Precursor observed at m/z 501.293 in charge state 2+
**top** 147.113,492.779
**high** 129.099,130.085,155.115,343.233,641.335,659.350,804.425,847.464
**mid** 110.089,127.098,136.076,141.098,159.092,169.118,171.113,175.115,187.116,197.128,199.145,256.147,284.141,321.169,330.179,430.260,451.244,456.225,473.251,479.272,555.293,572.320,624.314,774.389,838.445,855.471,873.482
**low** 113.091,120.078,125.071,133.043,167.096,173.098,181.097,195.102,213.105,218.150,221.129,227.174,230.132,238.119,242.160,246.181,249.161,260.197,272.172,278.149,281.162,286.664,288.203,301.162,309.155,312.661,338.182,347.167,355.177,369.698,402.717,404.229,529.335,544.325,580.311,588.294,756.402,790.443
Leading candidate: (+26.02)-KGNFVSPVK
Confidence: moderate, 80%
Precursor neutral mass: 1000.571 Da
Peak labels:
147.113 y1
246.181 y2
343.233 y3
430.260 y4
529.335 y5
790.443 y7
847.464 y8
155.115 b1
473.251 b4
572.320 b5
286.664 b5(2+)
659.350 b6
330.179 b6(2+)
756.402 b7
855.471 b8
130.085 y1-NH3
309.155 b3-NH3
456.225 b4-NH3
555.293 b5-NH3
278.149 b5-NH3(2+)
641.335 b6-H2O
321.169 b6-H2O(2+)
369.698 b7-H2O(2+)
838.445 b8-NH3
544.325 a5
492.779 parent-NH3(2+)
197.128 int(PV)
120.078 F immonium

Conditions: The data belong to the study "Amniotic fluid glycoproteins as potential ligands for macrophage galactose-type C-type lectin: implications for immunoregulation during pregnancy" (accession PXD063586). Sample: Homo sapiens. The study tests whether human amniotic fluid glycoproteins bind the macrophage galactose-type C-type lectin (MGL, CLEC10A), a possible immunoregulatory route during pregnancy. Amniotic fluid proteins were isolated by MGL pull-down and by the GalNAc-binding lectins WFL and VVL, and identified by LC-MS/MS. MGL-isolated proteins were also separated by gel into fractions. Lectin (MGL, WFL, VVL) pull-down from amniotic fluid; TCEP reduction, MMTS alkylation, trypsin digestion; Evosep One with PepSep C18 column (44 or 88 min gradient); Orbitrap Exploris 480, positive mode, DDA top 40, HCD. Sample conditions: material: amniotic fluid. Enzymatic digestion was performed using trypsin. The measurements were made on Orbitrap Exploris 480.